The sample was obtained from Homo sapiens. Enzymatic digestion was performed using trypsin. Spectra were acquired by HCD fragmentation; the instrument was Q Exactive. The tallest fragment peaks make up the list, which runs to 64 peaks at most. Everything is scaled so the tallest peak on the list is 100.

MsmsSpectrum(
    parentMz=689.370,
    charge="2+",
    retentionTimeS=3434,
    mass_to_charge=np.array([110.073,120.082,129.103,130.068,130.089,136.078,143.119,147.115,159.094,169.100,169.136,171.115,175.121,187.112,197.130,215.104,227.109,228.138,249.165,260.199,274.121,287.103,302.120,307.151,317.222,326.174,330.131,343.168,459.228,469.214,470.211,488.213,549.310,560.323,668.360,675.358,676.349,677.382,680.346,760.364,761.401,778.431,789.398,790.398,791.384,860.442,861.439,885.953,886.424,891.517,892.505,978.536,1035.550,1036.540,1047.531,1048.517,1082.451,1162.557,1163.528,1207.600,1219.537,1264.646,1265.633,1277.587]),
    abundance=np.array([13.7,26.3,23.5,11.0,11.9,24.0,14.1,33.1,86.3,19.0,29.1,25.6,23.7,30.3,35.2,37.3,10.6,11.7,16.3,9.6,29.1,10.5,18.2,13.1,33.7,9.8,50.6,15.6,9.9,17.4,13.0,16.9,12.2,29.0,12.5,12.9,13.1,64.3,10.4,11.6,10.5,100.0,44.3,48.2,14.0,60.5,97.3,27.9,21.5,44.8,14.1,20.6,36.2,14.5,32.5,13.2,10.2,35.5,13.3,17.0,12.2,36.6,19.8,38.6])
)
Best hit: IGGDGSLTGANLFR
Confidence: 0.75
Other contenders: IGGDGSLTGANIFR (confidence 0.25)
The I/L forms fit the peaks equally well.
Fragment ions for the first candidate:
120.082,F immonium
143.119,a2
171.115,b2
175.121,y1
228.138,b3
287.103,internal GGDG
343.168,b4
469.214,b6-H2O
677.382,y6
761.401,y7-NH3
778.431,y7
891.517,y8
1264.646,y13